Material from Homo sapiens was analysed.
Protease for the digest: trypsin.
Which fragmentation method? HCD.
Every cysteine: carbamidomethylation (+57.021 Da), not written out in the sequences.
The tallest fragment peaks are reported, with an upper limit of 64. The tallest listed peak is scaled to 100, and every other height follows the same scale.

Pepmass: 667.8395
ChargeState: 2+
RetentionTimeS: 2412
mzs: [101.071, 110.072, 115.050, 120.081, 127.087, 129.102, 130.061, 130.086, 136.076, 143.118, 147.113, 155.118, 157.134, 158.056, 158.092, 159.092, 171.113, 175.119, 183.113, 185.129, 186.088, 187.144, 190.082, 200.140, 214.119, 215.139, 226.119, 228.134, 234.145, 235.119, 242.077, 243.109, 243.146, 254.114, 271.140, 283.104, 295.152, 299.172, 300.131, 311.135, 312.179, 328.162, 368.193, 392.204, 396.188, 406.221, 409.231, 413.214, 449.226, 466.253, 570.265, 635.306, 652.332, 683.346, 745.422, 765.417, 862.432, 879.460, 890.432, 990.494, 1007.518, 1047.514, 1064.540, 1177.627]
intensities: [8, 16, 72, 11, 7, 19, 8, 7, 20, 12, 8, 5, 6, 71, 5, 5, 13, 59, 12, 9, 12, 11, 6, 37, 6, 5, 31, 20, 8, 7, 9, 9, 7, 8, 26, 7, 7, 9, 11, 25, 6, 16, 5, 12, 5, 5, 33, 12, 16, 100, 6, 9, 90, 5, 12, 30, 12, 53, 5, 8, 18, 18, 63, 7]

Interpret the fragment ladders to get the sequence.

Taking the precursor at m/z 667.8395 with its charge of 2+, we get a neutral mass of 1333.664 Da.

The y series is read from the C-terminus and starts from water plus a proton (19.018):
y1 175.119: +156.101 = R
y2 312.179: +137.060 = H
y3 409.231: +97.052 = P
y4 466.253: +57.022 = G
y5 652.332: +186.079 = W
y6 765.417: +113.085 = L/I
y7 879.460: +114.043 = N
y8 1007.518: +128.058 = Q
y9 1064.540: +57.022 = G
y10 1177.627: +113.087 = L/I
The whole peptide (MH+) lies 157.04 above the last y ion, matching N with the terminal +43.01

b ions read from the N-terminal end; the starting point is a proton (1.007):
b1 158.056: +157.049 = N with the terminal +43.01
b2 271.140: +113.084 = L/I
b3 328.162: +57.022 = G
b5 570.265: +242.103 = a gap that could be N + Q
b6 683.346: +113.081 = L/I

The peptide comes out as (+43.01)-NLGQNLWGPHR, calculated mass 1333.664 Da. Note that the steps do not separate L from I.

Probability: 99%
Assigned peaks: y4 at 466.253; y5 at 652.332; b1 at 158.056; y9 at 1064.540; y1 at 175.119; y7 at 879.460; internal NL-CO at 200.140; y3 at 409.231; y6 at 765.417; b2 at 271.140; b3-NH3 at 311.135; internal NL at 228.134; y9-NH3 at 1047.514; y8 at 1007.518; immonium H at 110.072; b3 at 328.162; y4-NH3 at 449.226; internal LG at 171.113; y3-NH3 at 392.204; internal LG-CO at 143.118; internal LGQN at 413.214; y7-NH3 at 862.432; internal GQ at 186.088; internal GQN at 300.131; y5-NH3 at 635.306; internal QN at 243.109; internal LGQ at 299.172; a1 at 130.061; immonium Q at 101.071; y8-NH3 at 990.494; b2-NH3 at 254.114; y10 at 1177.627; a2 at 243.146; internal PH at 235.119; y2-NH3 at 295.152; y2 at 312.179; b5 at 570.265; y1-NH3 at 158.092; immonium W at 159.092; b6 at 683.346